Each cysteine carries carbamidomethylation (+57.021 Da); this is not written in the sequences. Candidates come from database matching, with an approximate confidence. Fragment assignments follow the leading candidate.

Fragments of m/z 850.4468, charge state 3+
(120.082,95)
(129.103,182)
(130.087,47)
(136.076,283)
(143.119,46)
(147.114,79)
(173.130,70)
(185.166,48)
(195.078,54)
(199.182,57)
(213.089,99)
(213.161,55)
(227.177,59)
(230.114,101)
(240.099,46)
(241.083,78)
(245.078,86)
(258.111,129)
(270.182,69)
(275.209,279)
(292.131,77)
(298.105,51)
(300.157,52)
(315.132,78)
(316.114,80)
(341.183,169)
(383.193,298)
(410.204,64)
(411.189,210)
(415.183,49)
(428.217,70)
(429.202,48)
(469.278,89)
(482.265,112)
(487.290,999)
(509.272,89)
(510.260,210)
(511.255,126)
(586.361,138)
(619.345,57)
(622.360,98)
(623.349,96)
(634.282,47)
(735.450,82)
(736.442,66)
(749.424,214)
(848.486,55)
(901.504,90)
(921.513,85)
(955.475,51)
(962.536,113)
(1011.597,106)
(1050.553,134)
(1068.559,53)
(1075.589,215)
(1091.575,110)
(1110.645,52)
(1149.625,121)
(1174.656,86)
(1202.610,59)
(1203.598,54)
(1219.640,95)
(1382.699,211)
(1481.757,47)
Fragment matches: 147.114 y1; 275.209 y2; 487.290 y4; 586.361 y5; 749.424 y6; 848.486 y7; 962.536 y8; 1091.575 y9; 1219.640 y10; 1382.699 y11; 1481.757 y12; 955.475 y16 2+; 258.111 b2; 315.132 b3; 428.217 b4; 1068.559 b10; 129.103 y1-H2O; 130.087 y1-NH3; 469.278 y4-H2O; 1202.610 y10-NH3; 240.099 b2-H2O; 241.083 b2-NH3; 298.105 b3-NH3; 410.204 b4-H2O; 411.189 b4-NH3; 509.272 b5-H2O; 510.260 b5-NH3; 622.360 b6-H2O; 623.349 b6-NH3; 735.450 b7-H2O; 921.513 b9-H2O; 1050.553 b10-H2O; 1149.625 b11-H2O; 230.114 a2; 185.166 int. LV-CO; 199.182 int. LL-CO; 213.089 int. PD; 213.161 int. LV; 227.177 int. LL; 245.078 int. DE; 270.182 int. GLV; 292.131 int. YQ; 300.157 int. EGL; 316.114 int. ADE; 341.183 int. PDK; 415.183 int. ADEV; 429.202 int. LADE; 136.076 immonium Y
Proposed sequence: QEGLVLLADEVYQENVYVPDKK
Estimated confidence: secure
Elemental formula: C115H181N27O38
Theoretical neutral mass: 2548.3061 Da
Precursor error: +4.9 ppm
Cleavages seen: 15 of 21
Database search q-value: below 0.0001

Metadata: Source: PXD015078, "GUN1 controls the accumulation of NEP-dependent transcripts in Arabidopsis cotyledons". Biological source: Arabidopsis thaliana. Experimental condition: strain: Col-0; genotype: wild type; material: seedlings (cotyledons); treatment: none (no lincomycin); time: 6 days after sowing; extract: soluble protein fraction. The proteins were cleaved with trypsin. Tandem mass spectra were obtained on Q Exactive.